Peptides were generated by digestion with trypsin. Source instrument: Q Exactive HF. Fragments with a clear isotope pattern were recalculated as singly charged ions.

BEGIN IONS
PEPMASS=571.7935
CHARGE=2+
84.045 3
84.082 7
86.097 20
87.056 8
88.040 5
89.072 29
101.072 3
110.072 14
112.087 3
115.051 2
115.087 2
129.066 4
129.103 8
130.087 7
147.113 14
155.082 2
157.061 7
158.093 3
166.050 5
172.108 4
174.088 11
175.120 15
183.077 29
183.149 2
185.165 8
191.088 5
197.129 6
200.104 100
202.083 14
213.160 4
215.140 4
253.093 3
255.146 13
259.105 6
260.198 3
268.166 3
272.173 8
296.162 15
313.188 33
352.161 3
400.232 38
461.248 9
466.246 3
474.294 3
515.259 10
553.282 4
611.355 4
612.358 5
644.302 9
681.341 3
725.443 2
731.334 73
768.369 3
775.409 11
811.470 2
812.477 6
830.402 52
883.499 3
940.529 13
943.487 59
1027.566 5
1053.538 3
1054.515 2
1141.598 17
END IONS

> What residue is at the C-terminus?
Arginine (R).

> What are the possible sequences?
AQLVSEDGAPR, 0.99

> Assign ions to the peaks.
200.104  b2
731.334  y7
943.487  y9
830.402  y8
400.232  y4
313.188  b3
183.077  b2-NH3
86.097  imm. L/I
175.120  y1
296.162  b3-NH3
255.146  y2-NH3
515.259  y5
644.302  y6
272.173  y2
185.165  int(LV-CO)
88.040  imm. D
172.108  a2
129.066  int(GA)
213.160  int(LV)
1053.538  y10-H2O
84.045  imm. E-H2O
101.072  imm. Q
112.087  imm. R-NH3
158.093  y1-NH3
1054.515  y10-NH3